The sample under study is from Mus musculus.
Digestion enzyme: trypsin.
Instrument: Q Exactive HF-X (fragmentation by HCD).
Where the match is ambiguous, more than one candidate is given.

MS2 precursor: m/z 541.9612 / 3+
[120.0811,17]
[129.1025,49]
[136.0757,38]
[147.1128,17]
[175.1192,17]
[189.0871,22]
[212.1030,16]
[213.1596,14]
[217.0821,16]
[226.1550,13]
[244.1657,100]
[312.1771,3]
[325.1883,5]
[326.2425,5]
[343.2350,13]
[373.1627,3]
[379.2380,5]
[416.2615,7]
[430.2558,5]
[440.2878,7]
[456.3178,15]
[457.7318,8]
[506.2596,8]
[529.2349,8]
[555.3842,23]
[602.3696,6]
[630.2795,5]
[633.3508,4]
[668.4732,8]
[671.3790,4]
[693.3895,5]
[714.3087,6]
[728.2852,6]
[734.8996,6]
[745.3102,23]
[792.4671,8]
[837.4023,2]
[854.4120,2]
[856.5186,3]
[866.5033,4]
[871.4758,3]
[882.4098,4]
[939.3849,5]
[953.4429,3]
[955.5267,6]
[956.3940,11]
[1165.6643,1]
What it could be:
- SENKGNDPNIVIVPK (very high, 99%)
Theoretical neutral mass: 1622.8628 Da | Bonds covered: 10 of 14 | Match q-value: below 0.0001 | Protein match: Protein PRRC2B (Prrc2b, Q7TPM1) | Location: 68-82 | Species: Mus musculus | Neutral mass: 1622.862 Da
What each peak is:
129.1025  y(1)-H2O
147.1128  y(1)
189.0871  a(2)
212.1030  int(PN)
213.1596  int(IV)
217.0821  b(2)
226.1550  y(2)-H2O
244.1657  y(2)
325.1883  int(PNI)
326.2425  int(IVI)
343.2350  y(3)
373.1627  b(7)^2
440.2878  y(8)^2
456.3178  y(4)
555.3842  y(5)
630.2795  b(6)
668.4732  y(6)
728.2852  b(7)-NH3
745.3102  b(7)
939.3849  b(9)-NH3
956.3940  b(9)
1165.6643  y(11)